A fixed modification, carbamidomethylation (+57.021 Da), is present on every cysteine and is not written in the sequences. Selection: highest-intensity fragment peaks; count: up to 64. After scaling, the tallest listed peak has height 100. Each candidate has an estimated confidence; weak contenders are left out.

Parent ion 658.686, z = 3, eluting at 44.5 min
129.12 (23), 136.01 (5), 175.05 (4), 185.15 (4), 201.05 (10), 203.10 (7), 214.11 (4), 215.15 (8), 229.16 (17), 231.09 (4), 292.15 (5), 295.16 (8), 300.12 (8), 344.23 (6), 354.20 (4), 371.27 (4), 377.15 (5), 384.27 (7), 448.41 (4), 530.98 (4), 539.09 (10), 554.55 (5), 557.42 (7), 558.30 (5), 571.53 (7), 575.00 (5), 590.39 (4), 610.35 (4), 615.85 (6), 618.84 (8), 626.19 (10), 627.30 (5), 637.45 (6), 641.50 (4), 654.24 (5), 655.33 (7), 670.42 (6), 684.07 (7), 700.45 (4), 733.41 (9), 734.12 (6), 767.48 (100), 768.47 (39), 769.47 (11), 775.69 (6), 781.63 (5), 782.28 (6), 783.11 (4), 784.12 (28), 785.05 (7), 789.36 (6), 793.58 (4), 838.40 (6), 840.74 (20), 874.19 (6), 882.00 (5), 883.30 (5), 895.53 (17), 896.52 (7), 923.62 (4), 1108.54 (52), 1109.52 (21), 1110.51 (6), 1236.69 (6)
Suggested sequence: M[+15.9949]M[+15.9949]LTVDENLKPLSVPVR
Confidence: very high
Bond coverage: 11 of 16; Organism: Arabidopsis thaliana; Measured neutral mass: 1973.036 Da; Order not shown by the fragments: E7-L9, S13-V14, P15-V16
Fragment annotation: {"y1": 175.05, "y3": 371.27, "y5": 557.42, "y6": 670.42, "y7": 767.48, "y8": 895.53, "y8++": 448.41, "y11++": 626.19, "y12++": 684.07, "y13++": 733.41, "y14++": 784.12, "y15++": 840.74, "b2": 295.16, "y3-NH3": 354.20, "b5-H2O": 590.39, "y7 iso1": 768.47, "y8 iso1": 896.52}

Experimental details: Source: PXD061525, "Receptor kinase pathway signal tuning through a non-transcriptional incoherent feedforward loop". The sample derives from Arabidopsis thaliana. Anti-GFP immunoprecipitation of MAKR5-GFP, SDS-PAGE, in-gel trypsin digestion (5 lane slices for shotgun, or MAKR5 band for phospho analysis); nano-LC C18 on an Orbitrap Fusion, DDA top speed, HCD, ion-trap MS2. Sample details: treatment: CLE45 peptide; material: roots; dose: 20 nM; time: 3 h treatment; extract: anti-GFP immunoprecipitate, gel lane 15-250 kDa. Protein digestion was performed with trypsin. MS used: Orbitrap Fusion. The fragment scans are low resolution (about ±0.5 m/z).